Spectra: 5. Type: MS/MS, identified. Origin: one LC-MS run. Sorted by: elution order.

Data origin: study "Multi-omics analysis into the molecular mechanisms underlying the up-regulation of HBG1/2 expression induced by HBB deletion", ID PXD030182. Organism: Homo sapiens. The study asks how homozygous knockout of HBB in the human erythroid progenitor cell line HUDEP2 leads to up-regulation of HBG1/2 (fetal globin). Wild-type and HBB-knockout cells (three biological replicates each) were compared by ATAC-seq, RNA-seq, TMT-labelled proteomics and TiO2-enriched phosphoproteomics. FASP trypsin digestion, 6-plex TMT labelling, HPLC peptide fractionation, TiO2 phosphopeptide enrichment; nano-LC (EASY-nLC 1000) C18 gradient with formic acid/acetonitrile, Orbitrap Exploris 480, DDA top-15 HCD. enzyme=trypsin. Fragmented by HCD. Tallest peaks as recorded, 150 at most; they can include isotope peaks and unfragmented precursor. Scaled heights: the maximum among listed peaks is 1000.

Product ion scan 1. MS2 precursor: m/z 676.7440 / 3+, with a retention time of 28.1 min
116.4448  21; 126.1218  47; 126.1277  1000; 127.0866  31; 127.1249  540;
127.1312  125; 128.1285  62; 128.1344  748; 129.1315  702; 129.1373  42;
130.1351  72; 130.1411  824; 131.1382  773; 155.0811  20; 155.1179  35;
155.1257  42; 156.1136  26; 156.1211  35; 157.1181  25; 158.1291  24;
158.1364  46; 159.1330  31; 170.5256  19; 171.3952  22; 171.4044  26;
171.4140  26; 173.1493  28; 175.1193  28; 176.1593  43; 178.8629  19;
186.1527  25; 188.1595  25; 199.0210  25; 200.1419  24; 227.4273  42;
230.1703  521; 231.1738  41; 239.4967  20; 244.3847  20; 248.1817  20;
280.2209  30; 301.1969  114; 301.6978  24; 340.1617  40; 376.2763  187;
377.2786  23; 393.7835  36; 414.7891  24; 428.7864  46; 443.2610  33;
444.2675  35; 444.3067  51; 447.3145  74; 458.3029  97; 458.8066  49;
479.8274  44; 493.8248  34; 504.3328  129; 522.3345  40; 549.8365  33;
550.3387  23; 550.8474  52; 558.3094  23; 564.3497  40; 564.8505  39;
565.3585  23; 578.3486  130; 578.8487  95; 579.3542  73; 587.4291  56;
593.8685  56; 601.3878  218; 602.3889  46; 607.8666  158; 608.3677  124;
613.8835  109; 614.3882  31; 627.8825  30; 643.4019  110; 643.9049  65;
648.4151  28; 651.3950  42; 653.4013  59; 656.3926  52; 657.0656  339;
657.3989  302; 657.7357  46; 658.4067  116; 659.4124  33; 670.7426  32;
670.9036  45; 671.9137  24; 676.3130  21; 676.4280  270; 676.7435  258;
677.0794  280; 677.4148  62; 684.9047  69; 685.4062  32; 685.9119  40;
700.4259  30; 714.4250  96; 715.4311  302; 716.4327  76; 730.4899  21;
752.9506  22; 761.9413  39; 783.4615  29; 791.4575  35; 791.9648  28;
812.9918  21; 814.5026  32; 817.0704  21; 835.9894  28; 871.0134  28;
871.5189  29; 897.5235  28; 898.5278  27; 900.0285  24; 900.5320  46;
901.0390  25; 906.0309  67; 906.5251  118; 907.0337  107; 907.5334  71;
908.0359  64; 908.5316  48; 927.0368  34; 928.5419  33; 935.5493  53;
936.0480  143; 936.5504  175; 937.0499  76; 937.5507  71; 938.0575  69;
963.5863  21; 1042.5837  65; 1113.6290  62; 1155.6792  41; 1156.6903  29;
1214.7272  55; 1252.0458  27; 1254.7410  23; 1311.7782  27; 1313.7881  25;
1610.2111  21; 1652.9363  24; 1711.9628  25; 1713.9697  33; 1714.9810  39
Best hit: [TMT6plex]-K[TMT6plex]IPESSNVGGS[Dehydrated]RK[TMT6plex], probability 85%
Assigned peaks: reporter ion at 126.1277, reporter ion at 130.1411, reporter ion at 131.1382, reporter ion at 128.1344, reporter ion at 129.1315, reporter ion at 127.1249, tag ion at 230.1703, y(5) at 715.4311, parent^3+ isotope at 677.0794, parent^3+ at 676.7435, y(3) at 601.3878, y(1) at 376.2763, b(7)^2+ at 607.8666, reporter ion at 127.1312, b(7)^2+ isotope at 608.3677, y(3)^2+ at 301.1969, b(10)^2+ at 714.4250, y(5) isotope at 716.4327, reporter ion at 130.1351, reporter ion at 128.1285, parent^3+ 2nd isotope at 677.4148, b(1) at 587.4291, b(7) at 1214.7272, b(6)^2+ at 550.8474, reporter ion at 126.1218, y(3) isotope at 602.3889, reporter ion at 129.1373, tag ion isotope at 231.1738, y(7) at 928.5419, parent-18^3+ at 670.7426, y(6) at 814.5026, b(8) at 1313.7881, y(3)^2+ isotope at 301.6978, b(12) at 1652.9363, y(1) isotope at 377.2786

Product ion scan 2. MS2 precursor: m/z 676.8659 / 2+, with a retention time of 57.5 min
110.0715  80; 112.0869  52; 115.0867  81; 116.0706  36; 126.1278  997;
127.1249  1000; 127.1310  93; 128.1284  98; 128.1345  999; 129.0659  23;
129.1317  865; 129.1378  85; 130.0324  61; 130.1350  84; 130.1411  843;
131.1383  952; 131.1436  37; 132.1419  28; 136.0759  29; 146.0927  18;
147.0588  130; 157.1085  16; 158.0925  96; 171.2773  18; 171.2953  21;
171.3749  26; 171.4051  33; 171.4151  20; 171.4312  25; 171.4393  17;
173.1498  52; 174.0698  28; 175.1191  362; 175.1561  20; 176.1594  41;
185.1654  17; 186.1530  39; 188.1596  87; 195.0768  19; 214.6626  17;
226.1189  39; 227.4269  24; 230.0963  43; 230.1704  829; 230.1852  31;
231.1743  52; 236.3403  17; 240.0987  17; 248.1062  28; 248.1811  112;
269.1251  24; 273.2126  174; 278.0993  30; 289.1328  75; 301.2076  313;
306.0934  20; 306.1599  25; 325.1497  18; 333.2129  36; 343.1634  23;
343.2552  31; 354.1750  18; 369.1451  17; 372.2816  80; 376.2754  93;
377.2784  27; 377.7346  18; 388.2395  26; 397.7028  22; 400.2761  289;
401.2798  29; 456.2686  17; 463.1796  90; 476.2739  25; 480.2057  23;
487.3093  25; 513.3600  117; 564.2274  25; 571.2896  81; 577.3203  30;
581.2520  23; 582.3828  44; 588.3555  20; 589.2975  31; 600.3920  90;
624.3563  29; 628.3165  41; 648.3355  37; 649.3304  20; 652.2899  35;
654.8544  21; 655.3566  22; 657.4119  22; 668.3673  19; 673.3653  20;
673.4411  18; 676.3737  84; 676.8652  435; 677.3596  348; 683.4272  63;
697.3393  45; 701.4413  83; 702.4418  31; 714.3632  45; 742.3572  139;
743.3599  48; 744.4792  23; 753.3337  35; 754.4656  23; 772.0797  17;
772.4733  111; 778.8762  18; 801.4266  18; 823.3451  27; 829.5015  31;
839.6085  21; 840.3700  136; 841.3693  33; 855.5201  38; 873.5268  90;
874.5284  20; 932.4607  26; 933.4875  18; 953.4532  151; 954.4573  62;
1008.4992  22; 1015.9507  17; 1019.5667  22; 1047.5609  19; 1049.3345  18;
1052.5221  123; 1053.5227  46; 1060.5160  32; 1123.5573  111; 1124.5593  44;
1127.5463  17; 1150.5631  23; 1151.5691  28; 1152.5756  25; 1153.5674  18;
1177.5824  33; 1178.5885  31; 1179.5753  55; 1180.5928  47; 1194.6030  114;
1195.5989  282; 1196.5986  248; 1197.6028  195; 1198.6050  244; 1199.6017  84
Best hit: [+229.1629]-AVISTATC[+71.0371]MR, probability 90%
Assigned peaks: reporter ion at 127.1249, reporter ion at 128.1345, reporter ion at 126.1278, reporter ion at 131.1383, reporter ion at 129.1317, reporter ion at 130.1411, tag ion at 230.1704, parent^2+ at 676.8652, y(1) at 175.1191, b(1) at 301.2076, b(2) at 400.2761, a(1) at 273.2126, y(8) at 953.4532, y(7) at 840.3700, y(9) at 1052.5221, b(3) at 513.3600, b(6) at 772.4733, reporter ion at 128.1284, y(1)-17 at 158.0925, reporter ion at 127.1310, y(3)-17 at 463.1796, b(4) at 600.3920, b(7) at 873.5268, reporter ion at 129.1378, reporter ion at 130.1350, b(5) at 701.4413, a(2) at 372.2816, y(2)-17 at 289.1328, b(5)-18 at 683.4272, y(8) isotope at 954.4573, imm(R-17) at 112.0869, tag ion isotope at 231.1743, y(9) isotope at 1053.5227, b(4)-18 at 582.3828, b(7)-18 at 855.5201, reporter ion at 131.1436, y(6) at 753.3337, y(5) at 652.2899, y(7) isotope at 841.3693, b(5) isotope at 702.4418, internal-C[+71.0371]M-28 at 278.0993, b(2) isotope at 401.2798, reporter ion isotope at 132.1419, y(7)-17 at 823.3451, y(2) at 306.1599, y(4)-17 at 564.2274, y(4) at 581.2520, y(3) at 480.2057, a(6) at 744.4792, b(6)-18 at 754.4656, internal-C[+71.0371]M at 306.0934, b(7) isotope at 874.5284, b(8) at 1047.5609, a(5) at 673.4411, y(1)-18 at 157.1085

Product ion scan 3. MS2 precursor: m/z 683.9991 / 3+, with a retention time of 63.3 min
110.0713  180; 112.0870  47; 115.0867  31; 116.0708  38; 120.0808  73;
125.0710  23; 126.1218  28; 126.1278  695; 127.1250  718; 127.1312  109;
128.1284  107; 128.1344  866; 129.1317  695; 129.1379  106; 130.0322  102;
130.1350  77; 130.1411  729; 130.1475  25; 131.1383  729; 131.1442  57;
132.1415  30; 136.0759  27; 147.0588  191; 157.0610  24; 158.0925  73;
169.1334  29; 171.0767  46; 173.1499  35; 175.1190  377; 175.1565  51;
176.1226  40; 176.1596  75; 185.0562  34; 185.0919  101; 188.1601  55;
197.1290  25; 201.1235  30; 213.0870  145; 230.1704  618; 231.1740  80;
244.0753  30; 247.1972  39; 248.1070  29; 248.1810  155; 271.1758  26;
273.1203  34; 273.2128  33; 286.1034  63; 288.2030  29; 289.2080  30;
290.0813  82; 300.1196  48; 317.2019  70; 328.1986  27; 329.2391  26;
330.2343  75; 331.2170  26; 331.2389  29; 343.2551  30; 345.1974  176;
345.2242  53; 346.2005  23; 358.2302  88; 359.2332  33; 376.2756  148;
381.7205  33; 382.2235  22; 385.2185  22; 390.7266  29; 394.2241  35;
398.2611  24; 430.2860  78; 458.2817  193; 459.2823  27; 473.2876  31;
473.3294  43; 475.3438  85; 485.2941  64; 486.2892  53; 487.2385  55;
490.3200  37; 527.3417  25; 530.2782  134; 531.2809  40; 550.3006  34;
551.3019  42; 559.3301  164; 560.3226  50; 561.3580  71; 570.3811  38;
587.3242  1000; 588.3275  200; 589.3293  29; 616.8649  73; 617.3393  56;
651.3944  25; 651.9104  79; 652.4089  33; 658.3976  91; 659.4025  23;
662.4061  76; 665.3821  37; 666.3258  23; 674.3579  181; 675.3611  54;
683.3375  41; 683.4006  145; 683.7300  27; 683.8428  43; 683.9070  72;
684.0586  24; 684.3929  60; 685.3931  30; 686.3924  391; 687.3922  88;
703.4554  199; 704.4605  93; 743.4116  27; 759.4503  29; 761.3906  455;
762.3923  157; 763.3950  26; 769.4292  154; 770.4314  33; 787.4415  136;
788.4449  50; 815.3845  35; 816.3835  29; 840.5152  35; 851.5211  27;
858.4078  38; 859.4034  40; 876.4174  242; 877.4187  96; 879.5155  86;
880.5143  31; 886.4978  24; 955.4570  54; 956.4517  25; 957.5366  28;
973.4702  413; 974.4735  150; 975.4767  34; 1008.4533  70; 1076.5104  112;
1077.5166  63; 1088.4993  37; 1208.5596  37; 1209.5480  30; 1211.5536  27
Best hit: [+229.1629]-DLEVTC[+71.0371]DPDSGGSQGLR at M+1, probability 90%
Assigned peaks: b(3) at 587.3242, reporter ion at 128.1344, reporter ion at 130.1411, reporter ion at 131.1383, reporter ion at 127.1250, reporter ion at 129.1317, reporter ion at 126.1278, tag ion at 230.1704, y(8) at 761.3906, y(10) at 973.4702, b(4) at 686.3924, y(1) at 175.1190, y(9) at 876.4174, b(3) isotope at 588.3275, b(2) at 458.2817, y(7) at 674.3579, b(1) at 345.1974, a(3) at 559.3301, y(8) isotope at 762.3923, b(5)-18 at 769.4292, y(10) isotope at 974.4735, internal-DP at 213.0870, b(5) at 787.4415, b(7) at 1076.5104, reporter ion at 127.1312, reporter ion at 128.1284, reporter ion at 129.1379, internal-DP-28 at 185.0919, y(9) isotope at 877.4187, a(4) at 658.3976, b(4) isotope at 687.3922, internal-C[+71.0371]D at 290.0813, tag ion isotope at 231.1740, a(2) at 430.2860, reporter ion at 130.1350, y(1)-17 at 158.0925, a(1) at 317.2019, b(7) isotope at 1077.5166, reporter ion at 131.1442, y(6) at 617.3393, y(10)^2+ at 487.2385, y(7) isotope at 675.3611, y(10)-18 at 955.4570, y(3) at 345.2242, b(5) isotope at 788.4449, internal-PDS at 300.1196, imm(R-17) at 112.0870, y(1) isotope at 176.1226, y(9)-18 isotope at 859.4034, y(9)-18 at 858.4078, y(11) at 1088.4993, internal-GSQ at 273.1203, y(10) 2nd isotope at 975.4767, b(5)-18 isotope at 770.4314, y(4) at 473.2876, reporter ion isotope at 132.1415, internal-VT at 201.1235, a(5) at 759.4503, y(2) at 288.2030, b(3) 2nd isotope at 589.3293, reporter ion at 126.1218, y(3)-17 at 328.1986, b(2) isotope at 459.2823, y(8) 2nd isotope at 763.3950, y(2)-17 at 271.1758, reporter ion at 130.1475, a(4) isotope at 659.4025, b(1) isotope at 346.2005

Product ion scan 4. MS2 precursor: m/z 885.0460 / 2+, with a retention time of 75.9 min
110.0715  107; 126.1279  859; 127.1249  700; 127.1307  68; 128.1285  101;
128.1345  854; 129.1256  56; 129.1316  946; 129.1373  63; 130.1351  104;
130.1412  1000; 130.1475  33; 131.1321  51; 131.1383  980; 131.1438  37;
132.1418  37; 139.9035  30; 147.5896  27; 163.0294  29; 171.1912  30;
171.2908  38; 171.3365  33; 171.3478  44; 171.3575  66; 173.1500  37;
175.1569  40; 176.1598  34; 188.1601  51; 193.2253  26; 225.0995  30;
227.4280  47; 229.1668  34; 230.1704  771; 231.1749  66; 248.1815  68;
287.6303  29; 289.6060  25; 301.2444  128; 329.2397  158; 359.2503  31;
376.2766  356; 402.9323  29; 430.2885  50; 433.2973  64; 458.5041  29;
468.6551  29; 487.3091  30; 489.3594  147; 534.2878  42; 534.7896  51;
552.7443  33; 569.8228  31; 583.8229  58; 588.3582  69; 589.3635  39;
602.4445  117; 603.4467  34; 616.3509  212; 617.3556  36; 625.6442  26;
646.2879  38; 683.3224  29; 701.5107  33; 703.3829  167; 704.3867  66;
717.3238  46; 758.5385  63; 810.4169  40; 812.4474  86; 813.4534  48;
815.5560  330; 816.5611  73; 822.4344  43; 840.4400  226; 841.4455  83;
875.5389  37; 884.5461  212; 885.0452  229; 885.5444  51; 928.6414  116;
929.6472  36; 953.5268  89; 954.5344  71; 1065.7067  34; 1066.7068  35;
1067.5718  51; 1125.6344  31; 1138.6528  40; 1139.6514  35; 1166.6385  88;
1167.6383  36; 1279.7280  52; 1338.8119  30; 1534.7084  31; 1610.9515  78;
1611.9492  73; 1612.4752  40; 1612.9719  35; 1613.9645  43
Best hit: [TMT6plex]-VTGESHIGGVLLK[TMT6plex] at M+1, probability 99%
Assigned peaks: reporter ion at 130.1412, reporter ion at 131.1383, reporter ion at 129.1316, reporter ion at 126.1279, reporter ion at 128.1345, tag ion at 230.1704, reporter ion at 127.1249, y(1) at 376.2766, y(6) at 815.5560, parent^2+ isotope at 885.0452, b(6) at 840.4400, parent^2+ at 884.5461, b(4) at 616.3509, b(5) at 703.3829, b(1) at 329.2397, y(2) at 489.3594, a(1) at 301.2444, y(3) at 602.4445, y(7) at 928.6414, imm(H) at 110.0715, reporter ion at 130.1351, reporter ion at 128.1285, b(7) at 953.5268, b(10) at 1166.6385, a(6) at 812.4474, b(6) isotope at 841.4455, y(6) isotope at 816.5611, b(7) isotope at 954.5344, a(4) at 588.3582, reporter ion at 127.1307, tag ion isotope at 231.1749, b(5) isotope at 704.3867, y(5) at 758.5385, reporter ion at 129.1373, b(10)^2+ at 583.8229, reporter ion at 129.1256, b(11) at 1279.7280, b(9) at 1067.5718, reporter ion at 131.1321, parent^2+ 2nd isotope at 885.5444, b(9)^2+ isotope at 534.7896, b(2) at 430.2885, a(6) isotope at 813.4534, b(6)-18 at 822.4344, b(9)^2+ at 534.2878, a(4) isotope at 589.3635, reporter ion at 131.1438, parent-18^2+ at 875.5389, reporter ion isotope at 132.1418, b(10) isotope at 1167.6383, b(4) isotope at 617.3556, y(7) isotope at 929.6472, y(8) isotope at 1066.7068, y(8) at 1065.7067, y(3) isotope at 603.4467, reporter ion at 130.1475, y(4) at 701.5107, y(1)-17 at 359.2503, b(3) at 487.3091, internal-SH at 225.0995

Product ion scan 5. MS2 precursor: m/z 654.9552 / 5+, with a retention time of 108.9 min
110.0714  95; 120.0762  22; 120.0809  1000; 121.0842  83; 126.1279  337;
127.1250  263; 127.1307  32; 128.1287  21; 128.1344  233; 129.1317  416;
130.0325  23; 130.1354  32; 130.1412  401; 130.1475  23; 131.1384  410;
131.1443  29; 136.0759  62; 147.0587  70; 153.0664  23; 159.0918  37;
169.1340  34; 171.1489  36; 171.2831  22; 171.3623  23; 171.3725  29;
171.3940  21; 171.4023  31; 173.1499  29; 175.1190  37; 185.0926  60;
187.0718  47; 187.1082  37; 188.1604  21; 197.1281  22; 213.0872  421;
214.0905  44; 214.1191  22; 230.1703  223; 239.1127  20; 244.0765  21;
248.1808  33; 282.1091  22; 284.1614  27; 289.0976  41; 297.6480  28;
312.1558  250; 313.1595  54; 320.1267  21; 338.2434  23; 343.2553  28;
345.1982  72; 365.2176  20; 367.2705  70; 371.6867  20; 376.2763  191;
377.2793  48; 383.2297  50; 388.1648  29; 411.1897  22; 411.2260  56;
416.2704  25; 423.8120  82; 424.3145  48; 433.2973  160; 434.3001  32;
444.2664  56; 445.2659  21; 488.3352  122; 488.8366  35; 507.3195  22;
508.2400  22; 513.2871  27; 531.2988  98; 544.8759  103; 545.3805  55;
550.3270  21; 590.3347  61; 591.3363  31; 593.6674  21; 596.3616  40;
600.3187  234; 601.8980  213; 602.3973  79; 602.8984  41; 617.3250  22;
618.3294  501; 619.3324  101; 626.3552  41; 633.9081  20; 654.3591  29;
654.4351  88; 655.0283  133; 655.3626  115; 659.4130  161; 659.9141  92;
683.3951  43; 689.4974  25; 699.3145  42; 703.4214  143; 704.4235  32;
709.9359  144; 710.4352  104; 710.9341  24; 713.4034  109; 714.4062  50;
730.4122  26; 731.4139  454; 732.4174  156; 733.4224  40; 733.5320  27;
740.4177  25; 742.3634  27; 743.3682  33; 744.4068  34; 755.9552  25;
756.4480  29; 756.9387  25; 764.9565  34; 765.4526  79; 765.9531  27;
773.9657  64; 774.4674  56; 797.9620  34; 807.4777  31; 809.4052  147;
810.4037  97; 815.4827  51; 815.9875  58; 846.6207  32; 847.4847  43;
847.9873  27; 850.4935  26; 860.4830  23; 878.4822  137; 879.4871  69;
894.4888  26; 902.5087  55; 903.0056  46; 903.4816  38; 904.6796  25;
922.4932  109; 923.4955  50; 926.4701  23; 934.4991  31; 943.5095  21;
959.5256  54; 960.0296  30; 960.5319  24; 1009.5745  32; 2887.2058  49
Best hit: [+229.1629]-DVSSLFPDVVNC[+71.0371]M[+15.9949]QTDNLELK[+229.1629]K[+229.1629] at M+1, probability 90%
Assigned peaks: imm(F) at 120.0809, b(4) at 618.3294, b(5) at 731.4139, internal-PD at 213.0872, reporter ion at 129.1317, reporter ion at 131.1384, reporter ion at 130.1412, reporter ion at 126.1279, reporter ion at 127.1250, internal-PDV at 312.1558, b(4)-18 at 600.3187, reporter ion at 128.1344, tag ion at 230.1703, y(6)^2+ at 601.8980, y(1) at 376.2763, y(7)^2+ at 659.4130, b(5) isotope at 732.4174, y(8)^2+ at 709.9359, a(5) at 703.4214, b(6) at 878.4822, y(4)^2+ at 488.3352, b(5)-18 at 713.4034, y(8)^2+ isotope at 710.4352, y(5)^2+ at 544.8759, b(4) isotope at 619.3324, b(3) at 531.2988, y(7)^2+ isotope at 659.9141, imm(F) isotope at 121.0842, y(3)^2+ at 423.8120, y(9)-17^2+ at 765.4526, y(6)^2+ isotope at 602.3973, b(1) at 345.1982, y(2)^2+ at 367.2705, b(6) isotope at 879.4871, y(9)^2+ at 773.9657, a(4) at 590.3347, internal-PD-28 at 185.0926, y(10)-64^2+ isotope at 815.9875, y(9)^2+ isotope at 774.4674, b(2) at 444.2664, internal-PDVV at 411.2260, y(11)-64^2+ at 902.5087, y(5)^2+ isotope at 545.3805, internal-PDV isotope at 313.1595, y(10)-64^2+ at 815.4827, b(5)-18 isotope at 714.4062, y(3)^2+ isotope at 424.3145, y(1) isotope at 377.2793, y(11)-64^2+ isotope at 903.0056, internal-PD isotope at 214.0905, y(10)^2+ at 847.4847, internal-PDVVNC[+71.0371] at 699.3145, internal-NC[+71.0371] at 289.0976, y(6)^2+ 2nd isotope at 602.8984, b(5) 2nd isotope at 733.4224, internal-VS at 187.1082, y(4)^2+ isotope at 488.8366, y(9)-18^2+ at 764.9565, y(3) at 846.6207, a(5) isotope at 704.4235, reporter ion at 127.1307, reporter ion at 130.1354, y(11)^2+ at 934.4991, a(4) isotope at 591.3363, reporter ion at 131.1443, internal-VNC[+71.0371] at 388.1648, y(9)-17^2+ isotope at 765.9531, b(3)-18 at 513.2871, y(10)^2+ isotope at 847.9873, y(2) at 733.5320, a(6) at 850.4935, a(2) at 416.2704, y(8)^2+ 2nd isotope at 710.9341, reporter ion at 130.1475, internal-VN at 214.1191, reporter ion at 128.1287, b(2) isotope at 445.2659